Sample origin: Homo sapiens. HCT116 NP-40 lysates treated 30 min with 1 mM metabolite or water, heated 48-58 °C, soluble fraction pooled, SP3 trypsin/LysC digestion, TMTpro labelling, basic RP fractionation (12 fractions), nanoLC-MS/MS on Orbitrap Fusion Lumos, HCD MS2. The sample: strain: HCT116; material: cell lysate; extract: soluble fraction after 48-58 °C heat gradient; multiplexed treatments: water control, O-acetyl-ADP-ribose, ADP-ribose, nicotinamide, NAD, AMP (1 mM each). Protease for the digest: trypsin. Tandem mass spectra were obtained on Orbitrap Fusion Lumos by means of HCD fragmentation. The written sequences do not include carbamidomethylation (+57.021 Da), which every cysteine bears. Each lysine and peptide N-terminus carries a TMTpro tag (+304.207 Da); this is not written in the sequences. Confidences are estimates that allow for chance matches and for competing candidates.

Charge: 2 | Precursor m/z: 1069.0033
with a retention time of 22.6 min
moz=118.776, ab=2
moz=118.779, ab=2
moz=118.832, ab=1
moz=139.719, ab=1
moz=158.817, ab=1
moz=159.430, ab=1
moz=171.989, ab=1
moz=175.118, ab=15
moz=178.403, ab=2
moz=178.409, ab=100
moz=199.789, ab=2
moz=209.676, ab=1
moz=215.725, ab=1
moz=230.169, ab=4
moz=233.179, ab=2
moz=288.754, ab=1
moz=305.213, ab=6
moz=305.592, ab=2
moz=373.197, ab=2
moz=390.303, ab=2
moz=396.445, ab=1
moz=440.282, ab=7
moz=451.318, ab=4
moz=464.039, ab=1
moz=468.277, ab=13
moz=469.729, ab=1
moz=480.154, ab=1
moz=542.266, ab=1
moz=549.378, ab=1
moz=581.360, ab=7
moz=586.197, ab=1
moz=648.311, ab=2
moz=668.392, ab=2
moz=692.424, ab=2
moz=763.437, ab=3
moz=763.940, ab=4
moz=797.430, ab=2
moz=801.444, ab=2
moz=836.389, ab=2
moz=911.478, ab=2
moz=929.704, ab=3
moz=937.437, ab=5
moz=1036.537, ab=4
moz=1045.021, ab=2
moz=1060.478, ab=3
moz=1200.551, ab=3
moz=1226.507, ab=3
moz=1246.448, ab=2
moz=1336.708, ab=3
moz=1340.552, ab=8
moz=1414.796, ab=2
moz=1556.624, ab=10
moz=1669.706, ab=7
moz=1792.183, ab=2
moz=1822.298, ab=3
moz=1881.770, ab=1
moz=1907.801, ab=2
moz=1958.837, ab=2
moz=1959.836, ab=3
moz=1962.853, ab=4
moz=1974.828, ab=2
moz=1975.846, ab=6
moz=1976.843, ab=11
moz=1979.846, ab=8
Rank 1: YISENCETSTMNIDR (prob. 0.90)
Molecular formula: C81[13C]7H142N22[15N]2O33S2 | Calculated mass: 2135.9788 Da | Precursor mass error: +6.2 ppm | Cleavages seen: 9 of 14 | Protein's organism: Homo sapiens | Order taken from the database: C6-E7, S9-T10, M11-D14
Ions assigned: y1 = 175.12, y5 = 648.31, y7 = 836.39, y8 = 937.44, y10 = 1226.51, y11 = 1340.55, y13 = 1556.62, y14 = 1669.71, b1 = 468.28, b2 = 581.36, b3 = 668.39, b4 = 797.43, b5 = 911.48, b7 = 1200.55, b14 = 1962.85, a1 = 440.28, prec-17^2+ = 1060.48, whole tag = 305.21